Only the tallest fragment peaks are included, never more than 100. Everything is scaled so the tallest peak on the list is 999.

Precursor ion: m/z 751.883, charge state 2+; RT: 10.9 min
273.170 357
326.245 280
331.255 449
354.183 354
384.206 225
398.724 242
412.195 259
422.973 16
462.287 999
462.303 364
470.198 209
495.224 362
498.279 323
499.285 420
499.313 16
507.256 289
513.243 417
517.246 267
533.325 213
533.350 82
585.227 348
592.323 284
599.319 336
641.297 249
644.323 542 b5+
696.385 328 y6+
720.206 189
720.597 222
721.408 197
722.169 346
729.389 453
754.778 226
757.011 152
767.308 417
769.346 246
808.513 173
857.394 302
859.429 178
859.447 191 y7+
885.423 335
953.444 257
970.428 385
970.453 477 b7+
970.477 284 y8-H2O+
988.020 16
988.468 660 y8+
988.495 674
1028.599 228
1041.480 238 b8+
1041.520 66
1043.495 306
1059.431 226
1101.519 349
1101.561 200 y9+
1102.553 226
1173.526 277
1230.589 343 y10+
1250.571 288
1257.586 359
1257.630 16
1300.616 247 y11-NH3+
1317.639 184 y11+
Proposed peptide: [Carbamidomethyl]-KSEIEYYAMLAK
Confidence in the match: 55%
Next best: K[Carbamidomethyl]SEIEYYAMLAK, 35%
Protein: Large ribosomal subunit protein eL30 (Rpl30, P62889)
Residues: 57-68

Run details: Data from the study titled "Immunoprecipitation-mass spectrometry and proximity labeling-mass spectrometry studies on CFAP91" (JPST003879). The sample comes from Mus musculus. The proteins had been digested by trypsin.